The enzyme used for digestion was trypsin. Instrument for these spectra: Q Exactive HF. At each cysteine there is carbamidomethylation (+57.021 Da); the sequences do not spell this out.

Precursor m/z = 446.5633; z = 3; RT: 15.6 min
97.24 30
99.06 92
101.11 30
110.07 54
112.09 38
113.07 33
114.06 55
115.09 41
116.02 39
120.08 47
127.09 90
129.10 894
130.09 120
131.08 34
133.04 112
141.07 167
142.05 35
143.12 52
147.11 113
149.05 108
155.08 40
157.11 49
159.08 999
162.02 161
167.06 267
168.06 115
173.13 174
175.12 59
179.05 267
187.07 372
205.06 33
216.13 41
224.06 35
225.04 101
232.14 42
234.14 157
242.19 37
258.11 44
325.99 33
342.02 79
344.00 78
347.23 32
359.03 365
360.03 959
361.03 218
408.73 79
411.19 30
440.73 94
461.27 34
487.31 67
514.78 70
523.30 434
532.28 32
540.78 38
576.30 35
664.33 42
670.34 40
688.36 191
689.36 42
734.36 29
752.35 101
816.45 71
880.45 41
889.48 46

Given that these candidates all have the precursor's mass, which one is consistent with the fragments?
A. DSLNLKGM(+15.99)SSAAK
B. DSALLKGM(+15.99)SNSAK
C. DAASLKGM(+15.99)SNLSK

Answer: C
Matched fragment ions of the b and y series: 1 for A, 1 for B and 11 for C.

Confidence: 99%
What each peak is:
ion	m/z
a2	159.08
y1-H2O	129.10
b2	187.07
y7-CH4SO	688.36
y2	234.14
y1-NH3	130.09
y1	147.11
y7	752.35
y8²⁺	440.73
y8-CH4SO²⁺	408.73
b3	258.11
y8	880.45
y2-H2O	216.13
y10²⁺	540.78
y11²⁺	576.30
y4	461.27
y10-NH3²⁺	532.28
y3	347.23
Imm-K	101.11
y7-H2O	734.36